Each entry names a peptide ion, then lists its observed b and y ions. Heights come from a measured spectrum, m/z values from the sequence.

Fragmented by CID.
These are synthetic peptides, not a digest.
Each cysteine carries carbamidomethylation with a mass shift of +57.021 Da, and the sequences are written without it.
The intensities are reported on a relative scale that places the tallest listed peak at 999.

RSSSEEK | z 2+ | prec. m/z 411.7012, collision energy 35
147.113: 160 y1
244.140: 169 b2
274.127: 115 b5²⁺
276.155: 41 y2
290.135: 44 y5²⁺
331.172: 47 b3
333.651: 166 y6²⁺
405.198: 999 y3
418.204: 24 b4
492.230: 44 y4
547.247: 39 b5
579.262: 243 y5
666.294: 72 y6
676.290: 175 b6

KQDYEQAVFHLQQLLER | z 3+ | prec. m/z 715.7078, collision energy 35
209.126: 1 y3²⁺
257.161: 44 b2
268.129: 11 b4²⁺
304.162: 39 y2
332.650: 5 b5²⁺
372.188: 59 b3
417.246: 105 y3
432.198: 30 b7²⁺
450.269: 3 y7²⁺
518.799: 285 y8²⁺
530.330: 109 y4
535.251: 27 b4
555.267: 37 b9²⁺
592.333: 210 y9²⁺
623.796: 382 b10²⁺
658.388: 155 y5
664.294: 38 b5
677.385: 135 y11²⁺
680.338: 117 b11²⁺
741.415: 114 y12²⁺
744.367: 85 b12²⁺
786.447: 412 y6
792.352: 30 b6
805.936: 119 y13²⁺
808.397: 90 b13²⁺
863.389: 69 b7
864.939: 54 b14²⁺
887.468: 412 y14²⁺
899.531: 361 y7
921.481: 82 b15²⁺
944.981: 853 y15²⁺
962.458: 139 b8
986.002: 228 b16²⁺
1009.010: 999 y16²⁺
1036.590: 197 y8
1109.526: 164 b9
1183.658: 152 y9
1246.585: 33 b10
1282.727: 28 y10
1353.764: 28 y11
1359.669: 25 b11
1481.822: 2 y12

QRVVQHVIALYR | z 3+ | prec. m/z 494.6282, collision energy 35
175.119: 9 y1
226.137: 1 y3²⁺
242.156: 3 b4²⁺
285.167: 4 b2
306.185: 12 b5²⁺
318.197: 3 y5²⁺
338.182: 23 y2
367.732: 9 y6²⁺
374.714: 625 b6²⁺
384.235: 8 b3
424.248: 659 b7²⁺
436.261: 111 y7²⁺
451.266: 62 y3
480.791: 64 b8²⁺
483.304: 55 b4
500.290: 6 y8²⁺
516.309: 106 b9²⁺
522.303: 297 y4
549.825: 5 y9²⁺
572.851: 31 b10²⁺
599.359: 14 y10²⁺
611.362: 286 b5
635.388: 999 y5
654.383: 12 b11²⁺
677.409: 2 y11²⁺
734.456: 207 y6
748.421: 138 b6
847.490: 4 b7
871.515: 20 y7
999.573: 1 y8